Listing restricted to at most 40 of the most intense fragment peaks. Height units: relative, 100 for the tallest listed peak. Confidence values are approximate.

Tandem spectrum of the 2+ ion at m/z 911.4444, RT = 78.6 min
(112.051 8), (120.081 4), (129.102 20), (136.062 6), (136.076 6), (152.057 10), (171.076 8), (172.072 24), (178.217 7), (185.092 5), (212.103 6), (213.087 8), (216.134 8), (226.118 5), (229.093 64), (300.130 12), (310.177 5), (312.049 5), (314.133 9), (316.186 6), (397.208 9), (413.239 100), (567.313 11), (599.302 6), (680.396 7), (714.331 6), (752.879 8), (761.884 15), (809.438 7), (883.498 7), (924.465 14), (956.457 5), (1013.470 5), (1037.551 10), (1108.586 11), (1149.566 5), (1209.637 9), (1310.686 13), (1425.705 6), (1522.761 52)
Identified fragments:
310.177: y2
397.208: y3
567.313: y5
680.396: y6
809.438: y7
924.465: y8
1037.551: y9
1108.586: y10
1209.637: y11
1310.686: y12
1522.761: y14
761.884: y14^2+
172.072: b2
229.093: b3
300.130: b4
752.879: y14-18^2+
185.092: int(PD-28)
213.087: int(PD)
216.134: int(SK)
226.118: int(GAP)
314.133: int(PDT)
413.239: int(ELGL)
599.302: int(PDTTAL)
136.076: Y immonium
Peptide matches:
#1 NGGAPDTTALDELGLSKY (99%)
Mods: none; Formula: C78H124N20O30; Precursor mass error: -2.7 ppm; Intensity explained: 78%; Bond coverage: 13 of 17; Protein: Carbamoyl-phosphate synthase [ammonia], mitochondrial (CPS1, P31327); Species: Homo sapiens

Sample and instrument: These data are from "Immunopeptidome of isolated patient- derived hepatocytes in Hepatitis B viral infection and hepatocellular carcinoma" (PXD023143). Source organism: Homo sapiens. Experimental condition: extract: HLA-I bound peptides (immunoprecipitation). Protease digestion: not performed. Spectra were acquired by HCD fragmentation; the instrument was Orbitrap Fusion Lumos.